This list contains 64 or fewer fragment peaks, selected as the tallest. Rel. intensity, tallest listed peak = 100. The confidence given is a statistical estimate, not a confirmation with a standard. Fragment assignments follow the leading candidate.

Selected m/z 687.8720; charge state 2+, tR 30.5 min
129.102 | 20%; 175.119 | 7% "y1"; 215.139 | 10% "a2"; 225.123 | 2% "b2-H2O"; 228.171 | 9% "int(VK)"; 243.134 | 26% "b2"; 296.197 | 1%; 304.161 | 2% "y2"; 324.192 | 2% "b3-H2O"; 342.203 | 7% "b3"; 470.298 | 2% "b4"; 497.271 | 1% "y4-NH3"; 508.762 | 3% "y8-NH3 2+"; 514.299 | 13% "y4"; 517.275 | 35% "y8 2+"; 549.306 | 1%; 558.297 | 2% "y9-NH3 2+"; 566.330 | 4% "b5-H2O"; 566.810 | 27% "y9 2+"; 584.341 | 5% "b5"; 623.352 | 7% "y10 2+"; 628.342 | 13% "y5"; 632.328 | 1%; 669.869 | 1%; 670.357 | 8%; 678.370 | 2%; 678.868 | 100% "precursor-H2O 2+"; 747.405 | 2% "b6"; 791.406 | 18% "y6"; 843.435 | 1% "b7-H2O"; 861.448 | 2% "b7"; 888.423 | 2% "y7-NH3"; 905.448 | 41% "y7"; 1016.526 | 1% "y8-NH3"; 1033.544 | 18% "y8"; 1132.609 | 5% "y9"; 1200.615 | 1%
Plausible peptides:
1. ELVKNYNPLER: very strong
Modified residues: none; Elemental formula: C61H99N17O19; Mass error: -0.6 ppm; Explained intensity: 91%; Order taken from the database: P8-L9

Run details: Fragmentation technique: HCD. Sample: chemically synthesised peptides.